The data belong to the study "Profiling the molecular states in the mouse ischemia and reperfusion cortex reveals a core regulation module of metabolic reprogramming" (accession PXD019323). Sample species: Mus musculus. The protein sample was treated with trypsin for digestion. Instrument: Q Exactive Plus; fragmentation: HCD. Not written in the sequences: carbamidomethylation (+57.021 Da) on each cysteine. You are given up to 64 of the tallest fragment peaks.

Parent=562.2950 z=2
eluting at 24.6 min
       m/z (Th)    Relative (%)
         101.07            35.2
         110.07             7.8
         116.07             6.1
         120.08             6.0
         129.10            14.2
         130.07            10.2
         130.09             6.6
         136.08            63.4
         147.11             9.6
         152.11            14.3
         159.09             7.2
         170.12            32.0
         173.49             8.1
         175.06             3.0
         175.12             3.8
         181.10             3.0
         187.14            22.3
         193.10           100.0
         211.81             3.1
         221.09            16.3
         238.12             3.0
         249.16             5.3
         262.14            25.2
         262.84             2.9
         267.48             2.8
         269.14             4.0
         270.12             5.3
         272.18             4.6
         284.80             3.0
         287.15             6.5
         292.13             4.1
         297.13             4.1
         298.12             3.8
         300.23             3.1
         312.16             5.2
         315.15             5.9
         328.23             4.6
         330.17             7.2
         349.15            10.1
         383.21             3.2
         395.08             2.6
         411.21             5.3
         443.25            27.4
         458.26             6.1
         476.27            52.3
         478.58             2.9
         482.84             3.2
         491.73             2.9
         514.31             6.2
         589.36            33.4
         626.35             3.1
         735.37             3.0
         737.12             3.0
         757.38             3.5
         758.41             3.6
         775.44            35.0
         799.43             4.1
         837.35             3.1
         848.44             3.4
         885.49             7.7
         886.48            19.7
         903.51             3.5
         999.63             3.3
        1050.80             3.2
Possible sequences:
1) GYQWLK[hydroxyisobutyryl]DK [0.90]
Elemental formula: C53H78N12O15 | Mass error: +4.0 ppm | Explained intensity: 70% | Bonds covered: 6 of 7 | Species: Mus musculus
Identified fragments:
| m/z | ion |
|---|---|
| 193.10 | a(2) |
| 136.08 | immonium Y |
| 476.27 | y(3) |
| 101.07 | immonium Q |
| 775.44 | y(5) |
| 589.36 | y(4) |
| 443.25 | y(6)-H2O++ |
| 262.14 | y(2) |
| 886.48 | y(6)-NH3 |
| 221.09 | b(2) |
| 129.10 | y(1)-H2O |
| 349.15 | b(3) |
| 147.11 | y(1) |
| 885.49 | y(6)-H2O |
| 159.09 | immonium W |
| 330.17 | internal K[hydroxyisobutyryl]D |
| 130.09 | y(1)-NH3 |
| 287.15 | internal QW-CO |
| 514.31 | internal WLK[hydroxyisobutyryl] |
| 458.26 | y(3)-H2O |
| 315.15 | internal QW |
| 328.23 | internal LK[hydroxyisobutyryl] |
| 292.13 | internal YQ |
| 758.41 | y(5)-NH3 |
| 300.23 | internal LK[hydroxyisobutyryl]-CO |